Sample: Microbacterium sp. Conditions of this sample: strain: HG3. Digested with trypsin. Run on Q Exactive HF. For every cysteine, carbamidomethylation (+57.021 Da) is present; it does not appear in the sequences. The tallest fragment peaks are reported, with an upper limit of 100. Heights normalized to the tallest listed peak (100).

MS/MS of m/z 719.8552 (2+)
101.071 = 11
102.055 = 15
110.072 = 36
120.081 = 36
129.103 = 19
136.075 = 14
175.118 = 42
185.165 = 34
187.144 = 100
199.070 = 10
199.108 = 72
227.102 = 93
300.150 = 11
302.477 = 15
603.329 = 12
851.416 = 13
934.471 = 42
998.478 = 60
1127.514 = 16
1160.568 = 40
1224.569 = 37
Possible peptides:
#1 TLPEFTM[+15.9949]LWER - 99%
Elemental formula: C66H99N15O19S
Theoretical neutral mass: 1437.6962 Da
Intensity explained: 79%
Cleavages seen: 6 of 10
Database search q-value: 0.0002
Precursor neutral mass: 1437.696 Da
Order taken from the database: T1-L2, T6-M7, L8-E10
What each peak is: 187.144 is a2; 227.102 is int PE; 199.108 is int PE-CO; 998.478 is y7; 934.471 is y7-CH4SO; 175.118 is y1; 1160.568 is y9-CH4SO; 1224.569 is y9; 120.081 is imm F; 1127.514 is y8; 102.055 is imm E; 851.416 is y6; 603.329 is y4